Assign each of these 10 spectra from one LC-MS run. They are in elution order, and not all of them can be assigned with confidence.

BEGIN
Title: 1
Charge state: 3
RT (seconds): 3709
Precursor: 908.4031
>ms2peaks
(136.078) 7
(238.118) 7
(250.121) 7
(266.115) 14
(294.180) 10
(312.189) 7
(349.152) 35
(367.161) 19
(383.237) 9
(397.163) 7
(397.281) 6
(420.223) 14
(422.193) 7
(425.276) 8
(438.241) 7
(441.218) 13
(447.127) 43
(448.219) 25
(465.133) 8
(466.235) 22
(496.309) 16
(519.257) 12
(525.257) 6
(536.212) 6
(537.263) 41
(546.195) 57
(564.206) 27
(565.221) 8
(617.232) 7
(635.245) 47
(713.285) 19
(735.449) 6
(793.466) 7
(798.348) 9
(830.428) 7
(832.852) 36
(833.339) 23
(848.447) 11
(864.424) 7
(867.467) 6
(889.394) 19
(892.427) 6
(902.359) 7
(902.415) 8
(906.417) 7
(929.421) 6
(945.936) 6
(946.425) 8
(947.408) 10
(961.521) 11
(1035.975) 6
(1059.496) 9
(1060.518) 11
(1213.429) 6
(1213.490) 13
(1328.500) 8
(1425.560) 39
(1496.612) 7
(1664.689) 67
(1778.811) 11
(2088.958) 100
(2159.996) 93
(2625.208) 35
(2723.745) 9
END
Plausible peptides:
1. [Acetyl]-GS[Phospho]PTVAPTLLPAAPDGGEGDANGDHER [99%]
PTMs: acetylation on the N-terminus and phosphorylation on S2; Explained intensity: 72%; Order not shown by the fragments: G1-T4, P7-T8, P11-A12, G16-D20, A21-D24, H25-R27
Peak labels: b3-H3PO4 at 266.115; internal-PTL-H2O at 294.180; internal-PTL at 312.189; b4-H3PO4 at 367.161; internal-PTLL at 425.276; y3 at 441.218; b4-H2O at 447.127; b4 at 465.133; b5-H3PO4 at 466.235; a5 at 536.212; b6-H3PO4 at 537.263; b5-H2O at 546.195; b5 at 564.206; b6-H2O at 617.232; b6 at 635.245; y14^2+ at 713.285; y7 at 798.348; y17^2+ at 832.852; b8 at 833.339; b9-H3PO4 at 848.447; y18^2+ at 889.394; p-H2O^3+ at 902.415; y19^2+ at 945.936; b9 at 946.425; b10-H3PO4 at 961.521; y21-H2O^2+ at 1035.975; b10 at 1059.496; y12 at 1213.490; y13 at 1328.500; y14 at 1425.560; y15 at 1496.612; y17 at 1664.689; y21 at 2088.958; y22 at 2159.996

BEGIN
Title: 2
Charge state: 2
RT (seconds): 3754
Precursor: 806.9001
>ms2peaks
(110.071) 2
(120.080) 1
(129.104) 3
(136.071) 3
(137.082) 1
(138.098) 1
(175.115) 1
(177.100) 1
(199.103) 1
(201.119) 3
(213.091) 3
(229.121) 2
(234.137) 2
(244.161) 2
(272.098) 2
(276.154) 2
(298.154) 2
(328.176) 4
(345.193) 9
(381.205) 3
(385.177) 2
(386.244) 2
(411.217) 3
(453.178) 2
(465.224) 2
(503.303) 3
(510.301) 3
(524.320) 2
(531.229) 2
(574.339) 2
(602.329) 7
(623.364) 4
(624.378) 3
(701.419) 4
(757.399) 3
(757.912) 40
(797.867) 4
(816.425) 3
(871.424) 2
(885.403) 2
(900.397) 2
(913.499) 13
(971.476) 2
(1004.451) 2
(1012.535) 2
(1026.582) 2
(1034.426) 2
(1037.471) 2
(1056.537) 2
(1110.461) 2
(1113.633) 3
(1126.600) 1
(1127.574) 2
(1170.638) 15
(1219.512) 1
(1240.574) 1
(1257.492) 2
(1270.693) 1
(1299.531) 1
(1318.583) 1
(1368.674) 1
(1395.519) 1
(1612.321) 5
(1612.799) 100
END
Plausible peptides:
1. S[Phospho]FKGSLPDVVNIEK [99%]
PTMs: phosphorylation on S1; Explained intensity: 63%; Order not shown by the fragments: S1-K3, G4-S5, P7-D8, V9-I12, E13-K14
Peak labels: imm(F) at 120.080; y1-H2O at 129.104; y2 at 276.154; b3-H3PO4 at 345.193; b6-H3PO4 at 602.329; y6 at 701.419; p-H3PO4^2+ at 757.912; y8 at 913.499; y9 at 1026.582; y11 at 1170.638; p at 1612.799

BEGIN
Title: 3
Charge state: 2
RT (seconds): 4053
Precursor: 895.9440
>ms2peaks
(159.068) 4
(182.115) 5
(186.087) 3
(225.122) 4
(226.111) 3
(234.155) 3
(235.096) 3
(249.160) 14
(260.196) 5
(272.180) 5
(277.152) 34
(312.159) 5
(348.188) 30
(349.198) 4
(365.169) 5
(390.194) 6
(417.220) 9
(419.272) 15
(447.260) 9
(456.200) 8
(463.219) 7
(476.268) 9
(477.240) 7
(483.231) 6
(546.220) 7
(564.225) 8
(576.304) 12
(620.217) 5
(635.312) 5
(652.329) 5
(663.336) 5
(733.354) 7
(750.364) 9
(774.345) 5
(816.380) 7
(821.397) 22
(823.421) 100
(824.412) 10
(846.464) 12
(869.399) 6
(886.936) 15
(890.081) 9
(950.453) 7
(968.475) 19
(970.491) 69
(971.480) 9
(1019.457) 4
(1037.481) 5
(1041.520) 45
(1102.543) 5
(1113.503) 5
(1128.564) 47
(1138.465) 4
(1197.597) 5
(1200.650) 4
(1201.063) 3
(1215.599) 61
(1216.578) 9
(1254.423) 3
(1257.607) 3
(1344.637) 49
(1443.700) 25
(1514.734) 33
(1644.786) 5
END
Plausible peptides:
1. IYAVESSAFPSYSEIK [99%]
PTMs: none; Explained intensity: 74%; Order not shown by the fragments: I1-Y2, P10-Y12, S13-E14
Peak labels: a2 at 249.160; y2 at 260.196; b2 at 277.152; b3 at 348.188; b4 at 447.260; internal-YAVE at 463.219; y4 at 476.268; y8-NH3^2+ at 477.240; b5 at 576.304; b6 at 663.336; b7 at 750.364; b8 at 821.397; y7 at 823.421; p-H2O^2+ at 886.936; b9-H2O at 950.453; b9 at 968.475; y8 at 970.491; y9 at 1041.520; y10 at 1128.564; y11-H2O at 1197.597; y11 at 1215.599; y12 at 1344.637; y13 at 1443.700; y14 at 1514.734; b15 at 1644.786

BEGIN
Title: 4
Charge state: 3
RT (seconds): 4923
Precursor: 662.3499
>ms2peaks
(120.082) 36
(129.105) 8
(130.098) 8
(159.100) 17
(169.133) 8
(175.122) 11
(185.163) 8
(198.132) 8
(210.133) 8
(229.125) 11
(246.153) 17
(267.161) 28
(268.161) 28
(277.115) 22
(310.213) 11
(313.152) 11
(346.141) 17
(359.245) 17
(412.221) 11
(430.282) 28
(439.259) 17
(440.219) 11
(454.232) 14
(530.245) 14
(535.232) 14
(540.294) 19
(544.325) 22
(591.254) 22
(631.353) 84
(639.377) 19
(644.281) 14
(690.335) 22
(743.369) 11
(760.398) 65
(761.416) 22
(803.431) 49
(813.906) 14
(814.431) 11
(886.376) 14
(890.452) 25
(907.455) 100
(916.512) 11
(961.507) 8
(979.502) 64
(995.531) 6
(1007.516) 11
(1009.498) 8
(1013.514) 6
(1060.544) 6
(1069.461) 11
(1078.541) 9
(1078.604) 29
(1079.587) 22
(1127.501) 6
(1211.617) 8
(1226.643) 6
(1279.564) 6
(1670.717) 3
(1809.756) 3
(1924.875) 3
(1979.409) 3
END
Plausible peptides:
1. VPVLETPDGAVFESNAIAR [98%]
PTMs: none; Explained intensity: 51%; Order not shown by the fragments: V1-T6, P7-A10
Peak labels: imm(F) at 120.082; a2 at 169.133; y1 at 175.122; y2 at 246.153; internal-PVL at 310.213; y3 at 359.245; y4 at 430.282; internal-PVLE at 439.259; internal-PDGAV at 440.219; y8^2+ at 454.232; y5 at 544.325; y6 at 631.353; b6 at 639.377; y7-NH3 at 743.369; y7 at 760.398; b9-H2O at 890.452; y8 at 907.455; b10-H2O at 961.507; b10 at 979.502; y10-NH3 at 1060.544

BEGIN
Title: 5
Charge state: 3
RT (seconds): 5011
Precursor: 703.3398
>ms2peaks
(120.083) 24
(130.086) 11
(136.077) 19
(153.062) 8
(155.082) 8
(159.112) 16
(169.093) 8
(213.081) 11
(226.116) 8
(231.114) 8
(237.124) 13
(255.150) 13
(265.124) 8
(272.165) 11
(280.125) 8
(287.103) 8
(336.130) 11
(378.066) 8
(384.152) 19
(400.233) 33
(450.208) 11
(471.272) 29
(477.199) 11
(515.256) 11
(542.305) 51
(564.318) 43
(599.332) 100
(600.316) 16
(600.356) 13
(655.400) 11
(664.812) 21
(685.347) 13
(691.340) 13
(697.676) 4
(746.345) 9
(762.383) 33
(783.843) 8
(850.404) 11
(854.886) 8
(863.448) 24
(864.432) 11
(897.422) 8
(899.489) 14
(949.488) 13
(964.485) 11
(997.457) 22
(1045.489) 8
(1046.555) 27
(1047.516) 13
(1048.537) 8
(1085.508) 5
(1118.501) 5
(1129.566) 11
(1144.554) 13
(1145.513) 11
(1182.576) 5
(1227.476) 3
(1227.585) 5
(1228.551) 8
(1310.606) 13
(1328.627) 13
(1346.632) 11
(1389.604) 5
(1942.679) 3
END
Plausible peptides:
1. KGTTLS[Phospho]LSEFTTYGAAGAPR [40%]
2. KGTT[Phospho]LSLSEFTTYGAAGAPR [20%]
3. KGT[Phospho]TLSLSEFTTYGAAGAPR [20%]
4. KGTTLSLS[Phospho]EFTTYGAAGAPR [5%]
The fragments leave the site open.
Peak labels, taking the likeliest candidate: imm(F) at 120.083; imm(Y) at 136.077; y2-NH3 at 255.150; y4 at 400.233; y5 at 471.272; y6 at 542.305; y7 at 599.332; b12-H2O^2+ at 664.812; p-NH3^3+ at 697.676; b13-H2O^2+ at 746.345; y8 at 762.383; b14^2+ at 783.843; b8-H2O at 850.404; b16^2+ at 854.886; y9 at 863.448; b9-H3PO4 at 899.489; y10 at 964.485; b9 at 997.457; b10-H3PO4 at 1046.555; b11-H2O at 1227.585; b11-NH3 at 1228.551; y13-NH3 at 1310.606; b12-H2O at 1328.627; b12 at 1346.632

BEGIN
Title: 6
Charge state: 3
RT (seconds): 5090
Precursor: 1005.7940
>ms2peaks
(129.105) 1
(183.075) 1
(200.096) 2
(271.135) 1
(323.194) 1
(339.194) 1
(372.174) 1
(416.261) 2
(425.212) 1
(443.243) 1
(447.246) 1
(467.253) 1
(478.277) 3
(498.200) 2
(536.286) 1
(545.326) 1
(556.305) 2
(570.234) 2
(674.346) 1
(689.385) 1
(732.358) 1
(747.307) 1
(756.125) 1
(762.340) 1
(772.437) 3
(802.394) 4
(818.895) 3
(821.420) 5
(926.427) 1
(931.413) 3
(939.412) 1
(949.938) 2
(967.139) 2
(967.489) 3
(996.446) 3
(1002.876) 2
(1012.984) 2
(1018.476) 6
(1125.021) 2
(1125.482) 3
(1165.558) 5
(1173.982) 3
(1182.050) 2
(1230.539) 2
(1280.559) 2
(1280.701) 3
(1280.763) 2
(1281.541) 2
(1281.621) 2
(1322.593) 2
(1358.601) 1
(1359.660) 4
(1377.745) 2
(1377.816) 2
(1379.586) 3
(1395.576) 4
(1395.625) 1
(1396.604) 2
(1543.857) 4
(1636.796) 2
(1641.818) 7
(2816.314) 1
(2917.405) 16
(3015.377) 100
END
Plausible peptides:
1. AQTAALISHGS[Phospho]FDLKDDFSEQEEQLR [55%]
2. AQTAALIS[Phospho]HGSFDLKDDFSEQEEQLR [45%]
The fragments leave the site open.
Peak labels, taking the likeliest candidate: b2-NH3 at 183.075; y3 at 416.261; b5-H2O at 425.212; b9^2+ at 447.246; b6 at 556.305; y5 at 674.346; y12^2+ at 762.340; y6 at 802.394; y13^2+ at 818.895; y15^2+ at 949.938; y17-H3PO4^2+ at 1012.984; y8 at 1018.476; y19-H3PO4^2+ at 1125.021; y9 at 1165.558; y19^2+ at 1173.982; y20^2+ at 1230.539; y10 at 1280.559; b13-H3PO4 at 1281.621; y22^2+ at 1322.593; y24-H3PO4^2+ at 1359.660; b13 at 1379.586; y11 at 1395.625; y13 at 1636.796; y24 at 2816.314; p at 3015.377

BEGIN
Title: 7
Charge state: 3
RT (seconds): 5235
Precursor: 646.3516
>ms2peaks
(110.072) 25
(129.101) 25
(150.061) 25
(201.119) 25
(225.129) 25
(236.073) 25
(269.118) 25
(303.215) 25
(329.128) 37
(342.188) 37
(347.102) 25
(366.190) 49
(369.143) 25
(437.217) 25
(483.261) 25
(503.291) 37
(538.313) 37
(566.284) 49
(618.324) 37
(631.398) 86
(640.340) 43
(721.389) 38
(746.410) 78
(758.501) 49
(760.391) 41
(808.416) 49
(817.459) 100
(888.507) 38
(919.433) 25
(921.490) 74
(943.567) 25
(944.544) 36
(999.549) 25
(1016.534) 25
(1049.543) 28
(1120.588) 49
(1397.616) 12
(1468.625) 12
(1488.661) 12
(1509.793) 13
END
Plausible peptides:
1. SLLDHLELQAADASGLRK [90%]
PTMs: none; Explained intensity: 50%; Order not shown by the fragments: S1-L2, L3-H5, L6-E7, A13-L16, R17-K18
Peak labels: imm(H) at 110.072; y1-H2O at 129.101; b2 at 201.119; y2 at 303.215; b5 at 566.284; y6 at 631.398; p-H2O^3+ at 640.340; y7 at 746.410; b7 at 808.416; y8 at 817.459; y9 at 888.507; b8 at 921.490; y10 at 1016.534; b9 at 1049.543; b10 at 1120.588

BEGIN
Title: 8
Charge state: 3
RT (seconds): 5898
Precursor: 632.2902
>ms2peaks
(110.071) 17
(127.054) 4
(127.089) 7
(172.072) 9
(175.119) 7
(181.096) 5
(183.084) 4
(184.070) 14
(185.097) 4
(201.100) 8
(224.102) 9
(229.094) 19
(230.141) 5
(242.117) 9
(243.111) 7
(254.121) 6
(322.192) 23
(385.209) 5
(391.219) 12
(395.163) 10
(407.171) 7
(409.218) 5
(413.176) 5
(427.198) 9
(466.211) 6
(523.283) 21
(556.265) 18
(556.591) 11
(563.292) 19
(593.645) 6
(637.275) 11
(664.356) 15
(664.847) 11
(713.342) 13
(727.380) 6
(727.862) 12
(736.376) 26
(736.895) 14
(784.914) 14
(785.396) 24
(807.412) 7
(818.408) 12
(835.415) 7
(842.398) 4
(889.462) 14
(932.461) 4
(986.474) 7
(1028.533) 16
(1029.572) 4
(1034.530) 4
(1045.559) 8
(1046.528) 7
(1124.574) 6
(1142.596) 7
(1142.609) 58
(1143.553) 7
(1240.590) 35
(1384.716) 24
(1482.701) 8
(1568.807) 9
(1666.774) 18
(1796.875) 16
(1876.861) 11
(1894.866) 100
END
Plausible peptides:
1. GGGGPSGGQPPLSS[Phospho]NRSFR [45%]
2. GGGGPSGGQPPLS[Phospho]SNRSFR [40%]
3. GGGGPSGGQPPLSSNRS[Phospho]FR [15%]
The fragments leave the site open.
Peak labels, taking the likeliest candidate: b3 at 172.072; y1 at 175.119; a4 at 201.100; internal-GPS-H2O at 224.102; b4 at 229.094; internal-GPS at 242.117; internal-GGQ at 243.111; y2 at 322.192; b6-H2O at 395.163; y3 at 409.218; b6 at 413.176; internal-PSGGQ at 427.198; y9-H3PO4^2+ at 523.283; b9-H2O at 637.275; y12-H3PO4^2+ at 664.356; y12^2+ at 713.342; y14-H3PO4^2+ at 736.376; y15-H3PO4^2+ at 784.914; y7-H3PO4 at 835.415; y9-H3PO4 at 1045.559; y10-H3PO4 at 1142.609; y9 at 1143.553; y10 at 1240.590; y13-H3PO4 at 1384.716; y13 at 1482.701; y15-H3PO4 at 1568.807; y15 at 1666.774; p at 1894.866

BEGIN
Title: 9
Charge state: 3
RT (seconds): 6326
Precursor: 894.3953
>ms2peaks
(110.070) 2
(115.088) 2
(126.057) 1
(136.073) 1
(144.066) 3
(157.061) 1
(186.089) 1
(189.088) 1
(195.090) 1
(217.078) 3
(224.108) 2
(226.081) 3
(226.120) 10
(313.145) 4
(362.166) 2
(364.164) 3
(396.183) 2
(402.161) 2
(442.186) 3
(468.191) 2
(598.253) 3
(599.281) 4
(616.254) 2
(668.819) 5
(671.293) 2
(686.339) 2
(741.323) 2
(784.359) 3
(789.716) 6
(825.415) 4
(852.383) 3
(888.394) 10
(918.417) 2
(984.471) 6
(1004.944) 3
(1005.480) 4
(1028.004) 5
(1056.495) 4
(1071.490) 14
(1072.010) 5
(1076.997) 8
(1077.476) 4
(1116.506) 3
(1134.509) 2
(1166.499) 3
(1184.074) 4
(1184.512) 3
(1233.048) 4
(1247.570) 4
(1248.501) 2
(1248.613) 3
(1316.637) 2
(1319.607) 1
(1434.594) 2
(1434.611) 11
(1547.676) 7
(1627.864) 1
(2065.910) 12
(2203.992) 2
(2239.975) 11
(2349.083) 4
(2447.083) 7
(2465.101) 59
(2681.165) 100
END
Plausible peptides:
1. DTPQSSGSSSTVLPSGSRPSS[Phospho]SYSSR [30%]
2. DTPQSSGSSSTVLPSGSRPS[Phospho]SSYSSR [25%]
3. DTPQSSGSSSTVLPSGS[Phospho]RPSSSYSSR [15%]
4. DTPQSSGSSSTVLPS[Phospho]GSRPSSSYSSR [10%]
The fragments leave the site open.
Peak labels, taking the likeliest candidate: imm(Y) at 136.073; a2 at 189.088; b2 at 217.078; internal-PQ at 226.120; b4 at 442.186; b6-H2O at 598.253; y5 at 599.281; b6 at 616.254; y13-H3PO4^2+ at 668.819; y16-H3PO4^2+ at 825.415; y8-H3PO4 at 852.383; p-H2O^3+ at 888.394; y20-H3PO4^2+ at 984.471; y19^2+ at 1004.944; y21-H3PO4^2+ at 1028.004; y22-H3PO4^2+ at 1071.490; y21^2+ at 1076.997; b12 at 1134.509; y24-H3PO4^2+ at 1184.074; y23^2+ at 1184.512; y24^2+ at 1233.048; b13 at 1247.570; y13 at 1434.594; y14 at 1547.676; y20 at 2065.910; y22 at 2239.975; y24-H2O at 2447.083; y24 at 2465.101; p at 2681.165

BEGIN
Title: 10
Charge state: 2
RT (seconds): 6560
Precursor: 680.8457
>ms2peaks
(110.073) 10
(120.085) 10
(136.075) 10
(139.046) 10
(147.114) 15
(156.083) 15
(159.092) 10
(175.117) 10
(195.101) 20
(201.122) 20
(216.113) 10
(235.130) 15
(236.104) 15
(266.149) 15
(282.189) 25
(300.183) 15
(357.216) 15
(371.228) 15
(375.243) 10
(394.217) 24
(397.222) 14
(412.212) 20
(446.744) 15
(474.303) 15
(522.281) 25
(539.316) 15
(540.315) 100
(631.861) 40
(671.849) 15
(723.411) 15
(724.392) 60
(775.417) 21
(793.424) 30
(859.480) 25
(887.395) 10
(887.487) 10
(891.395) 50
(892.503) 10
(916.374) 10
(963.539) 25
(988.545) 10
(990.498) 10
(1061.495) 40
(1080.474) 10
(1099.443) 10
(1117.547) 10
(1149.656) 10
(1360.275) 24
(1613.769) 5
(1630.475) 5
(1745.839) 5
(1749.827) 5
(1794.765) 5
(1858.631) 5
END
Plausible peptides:
1. ISVAVS[Phospho]PSPPAQK [99%]
PTMs: phosphorylation on S6; Explained intensity: 51%; Order not shown by the fragments: I1-S2, P7-S8, P9-Q12
Peak labels: y1 at 147.114; b2 at 201.122; internal-PPA at 266.149; b4 at 371.228; y9-H3PO4^2+ at 446.744; b6-H3PO4 at 539.316; y5 at 540.315; p-H3PO4^2+ at 631.861; p-H2O^2+ at 671.849; b8-H3PO4 at 723.411; y7 at 724.392; y8-H3PO4 at 793.424; y8 at 891.395; y9-H3PO4 at 892.503; y10-H3PO4 at 963.539; b11-H3PO4 at 988.545; y10 at 1061.495

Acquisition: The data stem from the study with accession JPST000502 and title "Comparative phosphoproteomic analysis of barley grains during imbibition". Experimental condition: organism: Hordeum vulgare; strain: Golden Promise; material: embryo; extract: phosphopeptide enrichment (HAMMOC, titania). The peptides result from digestion with trypsin. Acquisition was done on TripleTOF 5600.